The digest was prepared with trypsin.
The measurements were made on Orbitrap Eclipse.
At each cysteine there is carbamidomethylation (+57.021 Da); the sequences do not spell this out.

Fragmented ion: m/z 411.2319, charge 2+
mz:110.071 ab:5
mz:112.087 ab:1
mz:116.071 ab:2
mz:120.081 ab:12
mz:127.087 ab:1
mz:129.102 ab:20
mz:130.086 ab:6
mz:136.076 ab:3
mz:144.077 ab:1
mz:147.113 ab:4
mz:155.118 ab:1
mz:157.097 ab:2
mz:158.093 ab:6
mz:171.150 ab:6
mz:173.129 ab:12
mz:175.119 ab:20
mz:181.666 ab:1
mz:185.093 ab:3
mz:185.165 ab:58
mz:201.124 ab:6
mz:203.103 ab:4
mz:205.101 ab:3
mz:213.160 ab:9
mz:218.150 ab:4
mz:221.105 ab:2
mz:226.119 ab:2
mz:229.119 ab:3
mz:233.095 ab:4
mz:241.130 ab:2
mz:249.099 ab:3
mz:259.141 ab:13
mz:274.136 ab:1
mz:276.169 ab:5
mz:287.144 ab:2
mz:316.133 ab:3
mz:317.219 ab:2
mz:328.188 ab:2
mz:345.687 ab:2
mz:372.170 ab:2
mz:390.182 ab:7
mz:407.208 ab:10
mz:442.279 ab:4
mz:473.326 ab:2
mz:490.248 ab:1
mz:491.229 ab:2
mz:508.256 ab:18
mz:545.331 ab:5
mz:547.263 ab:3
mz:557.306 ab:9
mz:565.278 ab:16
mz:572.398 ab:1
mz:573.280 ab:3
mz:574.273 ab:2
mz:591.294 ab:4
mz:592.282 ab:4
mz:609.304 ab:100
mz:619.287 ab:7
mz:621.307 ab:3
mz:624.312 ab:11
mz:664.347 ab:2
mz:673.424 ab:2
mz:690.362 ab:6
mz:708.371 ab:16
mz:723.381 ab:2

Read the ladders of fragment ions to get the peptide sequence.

The 2+ precursor at m/z 411.2319 corresponds to a neutral mass of 820.449 Da.

y series, C-terminal end first, starting from the mass of water plus a proton (19.018):
y1 175.119: +156.101 = R
y2 276.169: +101.050 = T
y3 407.208: +131.039 = M
y4 508.256: +101.048 = T
y5 609.304: +101.048 = T
y6 708.371: +99.067 = V
MH+ exceeds the last y ion by 113.09, corresponding to L/I

Sequence matched: LVTTMTR (theoretical mass 820.448 Da). Telling L from I takes more than these masses.

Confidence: near certain, 99%
Peak assignments: y5 (609.304), a2 (185.165), y1 (175.119), y4 (508.256), y6 (708.371), y2-NH3 (259.141), internal-VT-CO (173.129), y3 (407.208), b2 (213.160), y3-NH3 (390.182), y6-H2O (690.362), internal-VT (201.124), y1-NH3 (158.093), y2 (276.169), internal-TM (233.095), y5-H2O (591.294), y5-NH3 (592.282), internal-TT (203.103), internal-TM-CO (205.101), internal-TT-H2O (185.093), y6-H2O^2+ (345.687), y4-NH3 (491.229), Imm-R-NH3 (112.087), y4-H2O (490.248)